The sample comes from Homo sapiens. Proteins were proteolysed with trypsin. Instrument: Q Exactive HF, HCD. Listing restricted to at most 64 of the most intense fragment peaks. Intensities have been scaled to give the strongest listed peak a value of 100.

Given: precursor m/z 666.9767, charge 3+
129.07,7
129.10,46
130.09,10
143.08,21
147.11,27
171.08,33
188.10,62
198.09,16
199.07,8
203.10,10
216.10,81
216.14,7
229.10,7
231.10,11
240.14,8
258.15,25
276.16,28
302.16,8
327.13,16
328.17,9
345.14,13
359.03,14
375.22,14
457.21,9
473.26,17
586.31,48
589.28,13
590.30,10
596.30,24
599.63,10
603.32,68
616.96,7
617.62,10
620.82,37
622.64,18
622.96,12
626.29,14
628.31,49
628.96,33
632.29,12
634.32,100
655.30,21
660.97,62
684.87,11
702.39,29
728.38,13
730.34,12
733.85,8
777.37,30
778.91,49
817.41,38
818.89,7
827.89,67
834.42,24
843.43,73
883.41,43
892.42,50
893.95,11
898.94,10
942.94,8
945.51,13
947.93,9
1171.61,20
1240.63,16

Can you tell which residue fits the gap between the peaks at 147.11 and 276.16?
The spacing of 129.05 matches glutamate (E), whose residue mass is 129.04.

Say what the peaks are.
| m/z | ion |
|---|---|
| 634.32 | prec-H3PO4+++ |
| 216.10 | b2 |
| 843.43 | y15-H3PO4++ |
| 603.32 | y5 |
| 827.89 | y14++ |
| 188.10 | a2 |
| 660.97 | prec-H2O+++ |
| 892.42 | y15++ |
| 778.91 | y14-H3PO4++ |
| 586.31 | y10++ |
| 129.10 | y1-H2O |
| 883.41 | y15-H2O++ |
| 817.41 | y7 |
| 620.82 | y11-H3PO4++ |
| 628.96 | y16+++ |
| 777.37 | y13++ |
| 702.39 | y6 |
| 276.16 | y2 |
| 147.11 | y1 |
| 258.15 | y2-H2O |
| 1171.61 | y10 |
| 473.26 | y8++ |
| 198.09 | b2-H2O |
| 327.13 | b3-H2O |
| 1240.63 | y11-H3PO4 |
| 375.22 | y3 |
| 728.38 | y13-H3PO4++ |
| 345.14 | b3 |
| 945.51 | y8 |
| 730.34 | b7-H3PO4 |
| 684.87 | y12-H3PO4++ |
| 893.95 | y16-H3PO4++ |
| 231.10 | internal TE |
| 130.09 | y1-NH3 |
| 203.10 | internal TE-CO |
| 328.17 | internal VPM |
| 457.21 | internal PMVE |
| 942.94 | y16++ |
| 199.07 | b2-NH3 |
| 302.16 | y5++ |
| 733.85 | y12++ |
| 818.89 | y14-H2O++ |
| 216.14 | internal SK |
| 229.10 | internal PM |

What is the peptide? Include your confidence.
#1 NTETSKS(+79.97)PEKDVPMVEK (0.99)